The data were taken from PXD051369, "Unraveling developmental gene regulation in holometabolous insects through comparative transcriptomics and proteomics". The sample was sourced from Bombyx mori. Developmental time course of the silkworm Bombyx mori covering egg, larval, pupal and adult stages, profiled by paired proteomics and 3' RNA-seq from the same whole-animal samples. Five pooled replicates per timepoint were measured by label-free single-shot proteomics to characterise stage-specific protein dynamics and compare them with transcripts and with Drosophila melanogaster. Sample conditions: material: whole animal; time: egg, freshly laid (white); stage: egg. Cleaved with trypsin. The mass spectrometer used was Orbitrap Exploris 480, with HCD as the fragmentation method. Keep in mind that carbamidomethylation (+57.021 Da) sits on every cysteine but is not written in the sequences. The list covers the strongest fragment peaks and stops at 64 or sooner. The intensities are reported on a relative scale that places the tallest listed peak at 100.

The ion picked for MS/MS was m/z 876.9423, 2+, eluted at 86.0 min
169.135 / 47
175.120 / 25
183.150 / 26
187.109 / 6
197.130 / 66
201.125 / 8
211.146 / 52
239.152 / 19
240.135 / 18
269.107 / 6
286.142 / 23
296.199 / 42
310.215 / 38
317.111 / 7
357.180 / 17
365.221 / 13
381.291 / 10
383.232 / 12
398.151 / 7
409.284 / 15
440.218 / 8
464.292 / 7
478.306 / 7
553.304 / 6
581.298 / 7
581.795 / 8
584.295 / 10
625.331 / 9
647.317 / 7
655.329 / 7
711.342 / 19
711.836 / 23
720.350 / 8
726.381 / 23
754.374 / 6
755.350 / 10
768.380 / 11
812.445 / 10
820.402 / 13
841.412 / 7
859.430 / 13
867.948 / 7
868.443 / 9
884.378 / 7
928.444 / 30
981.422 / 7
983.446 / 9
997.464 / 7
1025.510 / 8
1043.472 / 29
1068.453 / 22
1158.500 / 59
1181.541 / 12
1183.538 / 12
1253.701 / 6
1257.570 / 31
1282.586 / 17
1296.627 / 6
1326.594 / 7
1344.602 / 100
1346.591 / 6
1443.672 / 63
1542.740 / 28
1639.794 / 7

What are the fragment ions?
175.12 y1, 625.33 y5, 726.38 y6, 841.41 y7, 928.44 y8, 1043.47 y9, 1158.50 y10, 1257.57 y11, 1344.60 y12, 1443.67 y13, 1542.74 y14, 1639.79 y15, 820.40 y15++, 211.15 b2, 310.22 b3, 409.28 b4, 1326.59 y12-H2O, 478.31 b5-H2O, 183.15 a2, 381.29 a4, 169.14 internal-PV-CO, 187.11 internal-VS, 197.13 internal-PV, 296.20 internal-PVV, 383.23 internal-PVVS

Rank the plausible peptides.
IPVVSVDDSDTSSYIR
Estimated confidence: almost certain, 99%
Could also be: none in contention

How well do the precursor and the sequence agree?
The m/z calculates to 876.9362, so the error is +7.0 ppm.

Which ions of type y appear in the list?
y1, y5, y6, y7, y8, y9, y10, y11, y12, y13, y14 and y15.